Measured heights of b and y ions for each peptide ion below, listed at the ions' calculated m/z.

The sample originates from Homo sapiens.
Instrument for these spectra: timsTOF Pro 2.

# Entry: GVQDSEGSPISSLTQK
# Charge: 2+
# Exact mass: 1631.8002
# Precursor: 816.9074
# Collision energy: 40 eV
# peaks
376.219;223 y3
400.183;375 b4
487.215;543 b5
489.303;543 y4
576.335;1000 y5
616.257;462 b6
663.367;299 y6
673.279;255 b7
760.311;614 b8
873.504;397 y8
960.536;201 y9
970.448;364 b10
1017.557;326 y10
1057.480;234 b11
1144.512;125 b12
1146.600;239 y11
1233.632;636 y12
1348.659;538 y13

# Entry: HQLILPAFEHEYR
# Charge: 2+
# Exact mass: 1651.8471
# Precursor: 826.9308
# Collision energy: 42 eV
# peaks
266.125;243 b2
338.182;469 y2
379.209;448 b3
492.293;1000 b4
604.284;247 y4
605.377;453 b5
702.430;280 b6
733.326;465 y5
880.395;350 y6
1048.485;391 y8
1161.569;202 y9

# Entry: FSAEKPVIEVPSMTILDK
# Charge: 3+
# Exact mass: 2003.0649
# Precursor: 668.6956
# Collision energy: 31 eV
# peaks
435.187;488 b4
452.744;1000 y8++
501.269;872 b9++
550.803;732 b10++
563.282;811 b5
589.356;354 y5
660.335;610 b6
720.396;591 y6
721.402;646 y13++
758.889;506 b14++
759.404;451 b7
807.428;689 y7
872.488;317 b8
904.481;817 y8
929.487;689 b17++
1001.530;878 b9
1003.549;524 y9
1100.599;342 b10
1132.592;573 y10

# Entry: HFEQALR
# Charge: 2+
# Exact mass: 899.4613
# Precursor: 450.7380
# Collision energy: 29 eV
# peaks
288.203;609 y2
359.240;565 y3
487.299;810 y4
616.341;473 y5
726.357;375 b6
763.410;1000 y6

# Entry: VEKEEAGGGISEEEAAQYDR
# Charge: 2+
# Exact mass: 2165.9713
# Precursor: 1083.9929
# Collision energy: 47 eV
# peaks
581.268;726 y4
615.298;314 b5
652.305;661 y5
686.336;484 b6
723.342;282 y6
743.357;855 b7
970.484;895 b10
981.427;1000 y8
1424.629;298 y13
1481.650;516 y14

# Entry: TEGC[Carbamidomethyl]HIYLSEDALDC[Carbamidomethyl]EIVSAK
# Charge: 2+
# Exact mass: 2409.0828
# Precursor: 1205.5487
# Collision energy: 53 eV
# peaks
517.334;414 y5
585.209;1000 b5
698.293;503 b6
861.356;734 b7
974.440;284 b8

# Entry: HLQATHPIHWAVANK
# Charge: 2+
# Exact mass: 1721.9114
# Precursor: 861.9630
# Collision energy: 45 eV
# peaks
379.209;660 b3
431.261;1000 y4
450.246;642 b4
502.298;579 y5
551.294;478 b5
688.353;490 b6
688.378;535 y6
825.437;157 y7
898.489;503 b8
1035.548;403 b9
1035.573;314 y9
1172.632;271 y10
1273.680;132 y11
1391.733;157 b12

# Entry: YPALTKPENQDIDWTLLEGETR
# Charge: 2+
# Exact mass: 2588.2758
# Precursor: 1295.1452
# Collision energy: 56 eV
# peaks
261.123;218 b2
276.167;444 y2
332.160;281 b3
445.245;262 b4
462.231;341 y4
546.292;460 b5
591.273;209 y5
674.387;1000 b6
704.357;156 y6
771.440;241 b7
817.441;296 y7
900.483;333 b8
918.489;192 y8
1014.525;98 b9
1104.568;395 y9
1142.584;145 b10
1219.595;100 y10
1332.679;21 y11
1370.695;130 b12
1447.706;40 y12
1485.722;19 b13

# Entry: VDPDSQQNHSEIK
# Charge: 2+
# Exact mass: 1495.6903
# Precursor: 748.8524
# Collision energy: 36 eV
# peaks
476.271;270 y4
514.214;596 b5
613.330;1000 y5
642.273;567 b6
727.373;610 y6
855.432;241 y7
884.374;383 b8
983.490;376 y8
1070.522;475 y9

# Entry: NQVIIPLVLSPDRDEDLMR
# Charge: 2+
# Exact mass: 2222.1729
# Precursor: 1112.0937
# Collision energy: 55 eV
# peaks
342.177;784 b3
419.243;1000 y3
455.261;507 b4
663.313;635 y5
877.551;216 b8
934.441;493 y7
990.635;378 b9

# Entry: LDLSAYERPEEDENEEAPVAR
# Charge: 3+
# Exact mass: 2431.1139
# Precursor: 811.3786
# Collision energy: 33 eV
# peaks
342.202;362 b3
442.277;430 y4
513.314;308 y5
642.357;502 y6
663.335;357 b6
792.377;480 b7
820.879;366 y14++
885.442;190 y8
895.889;1000 b15++
960.411;661 b16++
966.932;222 y16++
995.929;222 b17++
1045.967;158 y18++
1102.509;303 y19++
1129.512;317 y10

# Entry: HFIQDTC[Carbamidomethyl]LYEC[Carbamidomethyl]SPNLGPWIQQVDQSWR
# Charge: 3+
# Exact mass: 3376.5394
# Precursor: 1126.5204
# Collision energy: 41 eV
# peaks
285.135;172 b2
361.198;411 y2
398.219;450 b3
448.230;296 y3
451.695;702 b7++
508.237;57 b8++
523.754;321 y8++
526.277;159 b4
576.289;180 y4
580.296;267 y9++
589.769;486 b9++
641.304;278 b5
654.290;252 b10++
673.336;231 y10++
691.316;1000 y5
721.862;519 y11++
742.352;316 b6
750.373;383 y12++
777.821;339 b12++
790.384;404 y6
806.915;450 y13++
826.348;136 b13++
883.369;252 b14++
902.383;309 b7
912.463;553 y15++
918.443;339 y7
939.911;565 b15++
955.979;789 y16++
968.422;380 b16++
1015.467;280 b8
1035.994;365 y17++
1046.501;437 y8
1100.516;260 y18++
1109.988;82 b18++
1159.585;195 y9
1166.530;236 b19++
1178.530;329 b9
1182.047;229 y19++
1230.559;49 b20++
1294.589;159 b21++
1307.573;87 b10
1344.123;229 b22++
1345.665;242 y10
1426.642;129 y23++
1442.718;72 y11
1465.665;267 b24++
1467.603;139 b11
1499.739;262 y12
1554.635;131 b12

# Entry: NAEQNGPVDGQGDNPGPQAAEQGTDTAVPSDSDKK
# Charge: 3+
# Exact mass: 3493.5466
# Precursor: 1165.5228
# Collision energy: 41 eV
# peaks
557.231;338 b5
776.378;1000 y7
789.368;121 y15++
824.887;246 y16++
1049.998;478 y21++
1110.481;268 b11
1167.503;493 b12
1193.044;566 y24++